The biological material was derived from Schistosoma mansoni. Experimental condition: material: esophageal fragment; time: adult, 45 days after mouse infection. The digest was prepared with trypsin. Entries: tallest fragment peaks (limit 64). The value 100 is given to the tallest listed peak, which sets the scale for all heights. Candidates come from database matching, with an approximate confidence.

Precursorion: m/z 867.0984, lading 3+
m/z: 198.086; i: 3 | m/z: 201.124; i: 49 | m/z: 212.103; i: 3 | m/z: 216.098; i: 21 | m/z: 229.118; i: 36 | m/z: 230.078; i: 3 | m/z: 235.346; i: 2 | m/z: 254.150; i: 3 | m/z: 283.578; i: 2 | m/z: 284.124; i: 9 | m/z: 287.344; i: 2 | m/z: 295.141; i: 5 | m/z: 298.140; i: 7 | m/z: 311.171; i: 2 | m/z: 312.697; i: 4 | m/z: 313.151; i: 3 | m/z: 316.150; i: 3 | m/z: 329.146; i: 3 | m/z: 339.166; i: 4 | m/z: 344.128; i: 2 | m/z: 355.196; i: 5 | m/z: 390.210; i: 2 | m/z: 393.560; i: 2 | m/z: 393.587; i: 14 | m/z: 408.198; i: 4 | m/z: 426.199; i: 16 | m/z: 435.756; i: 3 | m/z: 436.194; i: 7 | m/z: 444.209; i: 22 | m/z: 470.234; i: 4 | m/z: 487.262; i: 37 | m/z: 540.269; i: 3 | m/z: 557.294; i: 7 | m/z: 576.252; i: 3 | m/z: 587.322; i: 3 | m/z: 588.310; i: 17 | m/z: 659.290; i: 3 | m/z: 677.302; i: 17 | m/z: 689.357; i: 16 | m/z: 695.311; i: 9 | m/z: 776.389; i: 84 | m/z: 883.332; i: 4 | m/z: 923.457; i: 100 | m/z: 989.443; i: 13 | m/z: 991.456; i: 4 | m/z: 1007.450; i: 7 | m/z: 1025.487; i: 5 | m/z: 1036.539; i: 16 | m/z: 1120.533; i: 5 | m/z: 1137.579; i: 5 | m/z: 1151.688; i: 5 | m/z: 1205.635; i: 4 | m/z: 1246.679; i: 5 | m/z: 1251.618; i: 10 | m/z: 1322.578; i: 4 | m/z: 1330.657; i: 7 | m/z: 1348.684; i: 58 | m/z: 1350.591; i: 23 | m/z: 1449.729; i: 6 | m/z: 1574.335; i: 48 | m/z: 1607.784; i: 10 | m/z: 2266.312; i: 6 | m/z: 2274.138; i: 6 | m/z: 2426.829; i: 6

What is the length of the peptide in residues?
Number of residues: 26.

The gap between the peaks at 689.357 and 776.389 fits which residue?
Here the gap is 87.032, a match for serine (S) with its residue mass of 87.032.

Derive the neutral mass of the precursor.
From (m/z − 1.00728) × 3 we get 2598.273 Da.

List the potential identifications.
1. DLSQIPSNHGTTPGGTLFSTTPGGTR - confident, 99%

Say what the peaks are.
390.21 -> y4 | 487.26 -> y5 | 588.31 -> y6 | 689.36 -> y7 | 776.39 -> y8 | 923.46 -> y9 | 1036.54 -> y10 | 1137.58 -> y11 | 1348.68 -> y14 | 1449.73 -> y15 | 229.12 -> b2 | 316.15 -> b3 | 444.21 -> b4 | 557.29 -> b5 | 470.23 -> y5-17 | 298.14 -> b3-18 | 426.20 -> b4-18 | 540.27 -> b5-17 | 201.12 -> a2 | 198.09 -> int(SQ-18) | 212.10 -> int(PGG) | 216.10 -> int(SQ) | 313.15 -> int(TPGG) | 436.19 -> int(PSNH)

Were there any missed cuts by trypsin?
No site was missed.

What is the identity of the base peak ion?
The peak at m/z 923.457 is assigned to y9, which represents the last 9 residues (FSTTPGGTR), charge 1+.

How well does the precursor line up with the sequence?
Calc. m/z 867.0964, error +2.3 ppm.

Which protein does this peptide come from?
Putative eukaryotic translation initiation factor 4e-binding protein (G4VLC5), residues 18 to 43.